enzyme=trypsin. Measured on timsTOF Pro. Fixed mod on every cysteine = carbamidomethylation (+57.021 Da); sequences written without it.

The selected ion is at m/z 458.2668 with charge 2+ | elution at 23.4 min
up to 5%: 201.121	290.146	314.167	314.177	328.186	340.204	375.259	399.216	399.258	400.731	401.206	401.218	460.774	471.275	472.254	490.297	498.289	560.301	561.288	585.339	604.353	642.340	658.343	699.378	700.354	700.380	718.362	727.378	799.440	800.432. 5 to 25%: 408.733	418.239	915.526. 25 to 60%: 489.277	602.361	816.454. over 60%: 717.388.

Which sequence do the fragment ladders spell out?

The neutral mass of the precursor (m/z 458.2668, 2+) is 914.519 Da.

y ions, from the C-terminus, starting at water plus a proton (19.018):
y2 290.146: +271.128 = a mass that would fit D + R
y3 418.239: +128.093 = K
y4 489.277: +71.038 = A
y5 602.361: +113.084 = L/I
y6 717.388: +115.027 = D
y7 816.454: +99.066 = V
From the last y ion to the whole peptide (MH+): 99.07 = V

b ions, from the N-terminus, starting at a proton (1.007):
b? 314.167: +313.160 = an unresolved gap
b? 498.289: +184.122 = a mass that would fit A + L/I
What is left from the last b ion to MH+ less water: 399.23 = an unresolved gap

Sequence with mass gaps: VVDLAK{271.128}. L stands for leucine or isoleucine, which have the same mass.

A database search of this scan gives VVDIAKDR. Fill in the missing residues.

271.128 Da is DR, whose residues add up to 271.128.
Whole peptide: calculated 914.519 Da, measured 914.519.

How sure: 0.99
Marked peaks: 290.146 [y2], 314.167 [b3], 328.186 [VDI internal], 401.218 [y3-NH3], 408.733 [y7++], 418.239 [y3], 471.275 [y4-H2O], 472.254 [y4-NH3], 489.277 [y4], 498.289 [b5], 585.339 [y5-NH3], 602.361 [y5], 699.378 [y6-H2O], 700.354 [y6-NH3], 717.388 [y6], 799.440 [y7-NH3], 816.454 [y7], 915.526 [prec]